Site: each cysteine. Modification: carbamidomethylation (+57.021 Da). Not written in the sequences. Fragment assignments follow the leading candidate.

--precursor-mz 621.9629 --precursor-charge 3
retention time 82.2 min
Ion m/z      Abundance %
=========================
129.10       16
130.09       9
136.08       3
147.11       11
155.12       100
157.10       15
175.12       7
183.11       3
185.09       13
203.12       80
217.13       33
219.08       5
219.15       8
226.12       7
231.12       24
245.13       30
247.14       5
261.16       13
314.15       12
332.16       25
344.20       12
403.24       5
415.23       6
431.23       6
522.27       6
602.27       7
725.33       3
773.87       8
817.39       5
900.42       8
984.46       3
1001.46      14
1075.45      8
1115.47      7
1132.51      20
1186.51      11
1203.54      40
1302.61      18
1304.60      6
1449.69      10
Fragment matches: [(129.10, "y1-H2O"), (130.09, "y1-NH3"), (147.11, "y1"), (157.10, "int(SP-CO)"), (185.09, "int(SP)"), (203.12, "a2"), (217.13, "int(PF-CO)"), (219.08, "int(MS)"), (219.15, "int(FV-CO)"), (231.12, "b2"), (245.13, "int(PF)"), (247.14, "int(FV)"), (261.16, "y2"), (314.15, "int(SPF-H2O)"), (332.16, "int(SPF)"), (344.20, "int(PFV)"), (415.23, "int(PFVA)"), (431.23, "int(SPFV)"), (522.27, "y4"), (602.27, "y10++"), (725.33, "y12++"), (773.87, "y13++"), (817.39, "y14++"), (900.42, "y7"), (984.46, "y8-NH3"), (1001.46, "y8"), (1115.47, "y9-NH3"), (1132.51, "y9"), (1186.51, "y10-NH3"), (1203.54, "y10"), (1302.61, "y11"), (1449.69, "y12")]
Likeliest peptide: VMSPFVAMTNIENFNK plus a sodium ion in place of a proton (+21.982 Da), site not determined
Confidence in the match: highly likely, 90%
Taxon: Dreissena polymorpha; Observed mass: 1862.867 Da

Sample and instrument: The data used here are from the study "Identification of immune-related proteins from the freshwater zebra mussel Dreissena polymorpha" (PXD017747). The sample derives from Dreissena polymorpha. Proteins were digested with trypsin. The mass spectrometer used for acquisition was Q Exactive HF.